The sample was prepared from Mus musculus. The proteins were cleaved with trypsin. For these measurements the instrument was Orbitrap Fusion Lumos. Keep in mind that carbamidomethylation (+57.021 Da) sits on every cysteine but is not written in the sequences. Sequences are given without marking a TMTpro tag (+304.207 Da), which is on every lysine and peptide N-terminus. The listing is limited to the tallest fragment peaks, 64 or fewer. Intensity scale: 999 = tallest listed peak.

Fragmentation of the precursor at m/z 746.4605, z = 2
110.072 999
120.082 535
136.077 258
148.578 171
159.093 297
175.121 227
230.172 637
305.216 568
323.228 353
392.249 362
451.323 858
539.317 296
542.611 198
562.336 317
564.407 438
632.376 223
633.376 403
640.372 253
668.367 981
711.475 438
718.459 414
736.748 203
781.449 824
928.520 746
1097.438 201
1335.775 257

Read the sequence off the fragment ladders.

The 2+ precursor ion, m/z 746.4605, has neutral mass 1490.906 Da.

y ions in order from the C-terminus, measured from water plus a proton (19.018):
y1 451.323: +432.305 = K(+304.21)
y2 564.407: +113.084 = L/I
y3 711.475: +147.068 = F
Last y ion to MH+: 780.44 = an open gap

b ions read from the N-terminal end; the starting point is a proton (1.007):
b1 392.249: +391.242 = S with the terminal +304.21
b2 539.317: +147.068 = F
b3 668.367: +129.050 = E
b4 781.449: +113.082 = L/I
b5 928.520: +147.071 = F
Last b ion to MH+ minus water: 545.38 = maybe K(+304.21) + L/I; order not shown

Peptide matched to the spectrum: SFEIFIK, computed mass 1490.899 Da. Note that the steps do not separate L from I.

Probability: 99%
Peak identities: 668.367 = b3, 451.323 = y1, 781.449 = b4, 928.520 = b5, 305.216 = tag ion, 120.082 = imm. F, 711.475 = y3, 564.407 = y2, 392.249 = b1, 539.317 = b2, 640.372 = a3